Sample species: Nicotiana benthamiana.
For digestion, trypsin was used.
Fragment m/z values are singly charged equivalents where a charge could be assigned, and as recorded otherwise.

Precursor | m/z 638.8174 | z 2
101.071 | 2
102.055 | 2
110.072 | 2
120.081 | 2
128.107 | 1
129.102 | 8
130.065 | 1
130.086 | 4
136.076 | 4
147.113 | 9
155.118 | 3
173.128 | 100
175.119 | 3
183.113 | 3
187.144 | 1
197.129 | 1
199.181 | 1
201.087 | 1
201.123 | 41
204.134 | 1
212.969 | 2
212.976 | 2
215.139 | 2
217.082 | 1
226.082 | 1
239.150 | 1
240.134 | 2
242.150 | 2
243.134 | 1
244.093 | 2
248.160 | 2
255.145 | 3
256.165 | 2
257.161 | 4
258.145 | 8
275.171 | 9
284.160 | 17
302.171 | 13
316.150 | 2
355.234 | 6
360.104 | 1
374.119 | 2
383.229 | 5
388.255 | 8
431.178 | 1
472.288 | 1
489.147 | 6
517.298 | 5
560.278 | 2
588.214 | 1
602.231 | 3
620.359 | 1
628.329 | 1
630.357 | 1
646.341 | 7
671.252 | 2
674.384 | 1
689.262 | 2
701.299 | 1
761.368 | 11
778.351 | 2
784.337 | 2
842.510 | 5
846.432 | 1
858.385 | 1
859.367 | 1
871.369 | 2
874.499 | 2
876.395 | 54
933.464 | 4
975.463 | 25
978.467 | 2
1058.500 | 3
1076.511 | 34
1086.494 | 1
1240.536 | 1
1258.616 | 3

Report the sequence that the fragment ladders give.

Since the precursor at m/z 638.8174 has charge 2+, its neutral mass is 1275.620 Da.

We read the y series from the C-terminus, starting from water plus a proton (19.018):
y1 147.113: +128.095 = K
y2 275.171: +128.058 = Q
y3 388.255: +113.084 = L/I
y4 517.298: +129.043 = E
y5 646.341: +129.043 = E
y6 761.368: +115.027 = D
y7 876.395: +115.027 = D
y8 975.463: +99.068 = V
y9 1076.511: +101.048 = T
The gap from the last y ion to the whole peptide (MH+) is 200.12, which corresponds to tentatively L/I + S, or T + V, order unknown

b series, N-terminal end first, starting from the mass of a proton (1.007):
b2 201.123: +200.116 = tentatively L/I + S, or T + V, order unknown
b3 302.171: +101.048 = T

Reading, N- to C-terminus: [200.116]TVDDEELQK (unresolved stretches are given as masses). Leu and Ile weigh the same, so both are written L.

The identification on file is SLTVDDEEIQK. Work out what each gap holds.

200.116 Da is SL, whose residues add up to 200.116.
Its calculated mass is 1275.619 Da, and the precursor gives 1275.620.

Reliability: almost certain, 99%
Identified fragments: imm. Q 101.071 | imm. E 102.055 | y1-H2O 129.102 | y1-NH3 130.086 | y1 147.113 | a2 173.128 | b2-H2O 183.113 | int LT-CO 187.144 | int LT-H2O 197.129 | b2 201.123 | int LT 215.139 | int IQ 242.150 | int EI 243.134 | y2-H2O 257.161 | y2-NH3 258.145 | y2 275.171 | b3-H2O 284.160 | b3 302.171 | int TVD 316.150 | int DDE 360.104 | int DEE 374.119 | b4-H2O 383.229 | y3 388.255 | int TVDD 431.178 | int DDEE 489.147 | y4 517.298 | y5-H2O 628.329 | y5 646.341 | y6 761.368 | y7-H2O 858.385 | y7-NH3 859.367 | b8-H2O 871.369 | y7 876.395 | y8 975.463 | y9-H2O 1058.500 | y9 1076.511